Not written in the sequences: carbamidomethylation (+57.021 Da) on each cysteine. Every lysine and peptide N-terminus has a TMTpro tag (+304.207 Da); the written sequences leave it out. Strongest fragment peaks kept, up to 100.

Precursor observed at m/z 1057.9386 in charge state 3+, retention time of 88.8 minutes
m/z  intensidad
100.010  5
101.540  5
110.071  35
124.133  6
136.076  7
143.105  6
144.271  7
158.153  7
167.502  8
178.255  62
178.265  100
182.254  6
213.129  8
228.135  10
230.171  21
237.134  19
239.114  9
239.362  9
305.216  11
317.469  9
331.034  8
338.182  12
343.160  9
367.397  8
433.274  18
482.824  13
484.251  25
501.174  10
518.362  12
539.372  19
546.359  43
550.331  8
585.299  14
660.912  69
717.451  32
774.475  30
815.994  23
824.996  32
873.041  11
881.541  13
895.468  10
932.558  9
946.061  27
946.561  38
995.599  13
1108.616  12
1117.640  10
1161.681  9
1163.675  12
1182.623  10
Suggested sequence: LKNLQDINTLEVAGDIQLTHVQT [0.99]
Modifications: only the fixed ones
Monoisotopic mass: 3170.7796 Da
Share of listed intensity explained: 53%
Cleavages seen: 11 of 22
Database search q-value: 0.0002
Taxon: Mus musculus
Observed mass: 3170.794 Da
Residues the ladder does not order: L1-N3, Q5-D6, A13-L18, H20-T23
Peak identities:
ion	m/z
y4	484.251
y5	585.299
y11	1182.623
b3++	482.824
b4++	539.372
b6++	660.912
b7++	717.451
b8++	774.475
b9++	824.996
b10++	881.541
b11++	946.061
b12++	995.599
b9-H2O++	815.994
b10-NH3++	873.041
b15-NH3++	1108.616
internal NL	228.135
internal HV	237.134
internal TH	239.114
internal THV	338.182
internal DIN	343.160
Imm-H	110.071
intact tag	305.216
b11++ isotope	946.561

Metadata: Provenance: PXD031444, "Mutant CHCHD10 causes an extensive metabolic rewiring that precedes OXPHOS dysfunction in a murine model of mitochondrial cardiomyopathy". Sample species: Mus musculus. Conditions of this sample: material: heart. Proteolysis: trypsin. Instrument used: Orbitrap Fusion Lumos. Fragmentation used: HCD.